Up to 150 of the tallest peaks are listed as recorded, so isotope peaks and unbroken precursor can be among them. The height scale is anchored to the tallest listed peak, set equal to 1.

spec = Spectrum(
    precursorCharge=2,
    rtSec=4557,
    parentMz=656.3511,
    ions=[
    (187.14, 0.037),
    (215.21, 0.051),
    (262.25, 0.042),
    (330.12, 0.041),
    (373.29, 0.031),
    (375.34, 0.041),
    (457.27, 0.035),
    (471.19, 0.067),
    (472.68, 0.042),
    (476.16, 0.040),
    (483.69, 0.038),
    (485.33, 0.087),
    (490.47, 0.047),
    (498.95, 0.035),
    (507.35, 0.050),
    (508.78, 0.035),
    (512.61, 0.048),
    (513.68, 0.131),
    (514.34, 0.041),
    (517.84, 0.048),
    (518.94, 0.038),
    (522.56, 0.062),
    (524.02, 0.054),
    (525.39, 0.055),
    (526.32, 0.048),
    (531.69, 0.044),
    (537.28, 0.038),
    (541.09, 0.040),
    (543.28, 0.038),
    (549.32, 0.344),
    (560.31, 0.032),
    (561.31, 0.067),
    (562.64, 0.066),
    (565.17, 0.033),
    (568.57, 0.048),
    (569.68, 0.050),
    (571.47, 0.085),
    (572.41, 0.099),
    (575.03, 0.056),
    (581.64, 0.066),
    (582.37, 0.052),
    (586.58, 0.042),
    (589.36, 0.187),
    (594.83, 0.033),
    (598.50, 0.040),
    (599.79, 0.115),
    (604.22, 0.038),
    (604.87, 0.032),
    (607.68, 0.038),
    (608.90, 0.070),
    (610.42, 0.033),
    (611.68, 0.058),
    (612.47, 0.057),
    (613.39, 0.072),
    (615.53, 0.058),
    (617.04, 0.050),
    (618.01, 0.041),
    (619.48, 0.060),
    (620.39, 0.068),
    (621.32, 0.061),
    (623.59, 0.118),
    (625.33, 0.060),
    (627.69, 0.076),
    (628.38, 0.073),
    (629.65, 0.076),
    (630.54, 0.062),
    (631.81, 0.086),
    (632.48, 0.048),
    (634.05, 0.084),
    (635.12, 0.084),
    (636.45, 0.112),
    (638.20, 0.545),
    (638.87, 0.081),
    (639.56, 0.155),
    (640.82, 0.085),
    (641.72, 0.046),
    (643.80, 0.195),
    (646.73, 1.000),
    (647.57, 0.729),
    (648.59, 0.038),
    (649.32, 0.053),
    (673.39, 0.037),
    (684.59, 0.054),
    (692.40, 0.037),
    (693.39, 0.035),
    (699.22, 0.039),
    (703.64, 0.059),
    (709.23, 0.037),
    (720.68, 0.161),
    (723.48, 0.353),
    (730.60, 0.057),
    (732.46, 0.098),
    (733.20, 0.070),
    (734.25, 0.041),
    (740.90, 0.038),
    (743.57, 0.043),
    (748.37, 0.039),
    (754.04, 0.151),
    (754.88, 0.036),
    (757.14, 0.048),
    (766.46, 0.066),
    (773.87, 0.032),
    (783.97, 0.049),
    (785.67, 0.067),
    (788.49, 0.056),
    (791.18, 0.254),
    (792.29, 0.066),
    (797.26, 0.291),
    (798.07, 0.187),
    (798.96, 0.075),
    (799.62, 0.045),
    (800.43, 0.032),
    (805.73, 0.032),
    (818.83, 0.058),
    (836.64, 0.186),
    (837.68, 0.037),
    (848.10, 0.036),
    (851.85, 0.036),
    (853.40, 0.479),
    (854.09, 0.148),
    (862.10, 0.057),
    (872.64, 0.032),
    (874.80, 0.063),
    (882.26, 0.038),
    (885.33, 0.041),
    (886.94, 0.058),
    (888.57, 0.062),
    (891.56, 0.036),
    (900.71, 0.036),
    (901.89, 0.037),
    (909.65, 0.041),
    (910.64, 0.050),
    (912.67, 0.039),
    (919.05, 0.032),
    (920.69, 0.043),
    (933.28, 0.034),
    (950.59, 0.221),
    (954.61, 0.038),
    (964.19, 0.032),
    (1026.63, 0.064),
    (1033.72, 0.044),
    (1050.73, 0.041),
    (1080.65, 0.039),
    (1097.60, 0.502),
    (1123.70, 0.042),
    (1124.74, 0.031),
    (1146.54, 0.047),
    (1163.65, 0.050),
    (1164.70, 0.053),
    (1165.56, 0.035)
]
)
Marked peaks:
* 1097.60 = y9
* 723.48 = y6
* 549.32 = y9²⁺
* 950.59 = y8
* 589.36 = b5
* 836.64 = y7
* 636.45 = y5
* 572.41 = b5-NH3
* 571.47 = b5-H2O
* 215.21 = b2
* 262.25 = y2
* 1050.73 = b9
* 375.34 = y3
* 1080.65 = y9-NH3
* 837.68 = y7 M+1
Candidate peptides:
  TLFNLSNFLDK, 99%
Calculated monoisotopic mass: 1310.6871 Da; Precursor mass error: +0.5 ppm

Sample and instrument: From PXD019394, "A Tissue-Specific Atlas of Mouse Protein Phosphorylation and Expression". Organism of origin: Mus musculus. The proteins were cleaved with trypsin. Spectra from LTQ Orbitrap, fragmentation method CID. Expect fragment mass errors of up to 0.5 m/z.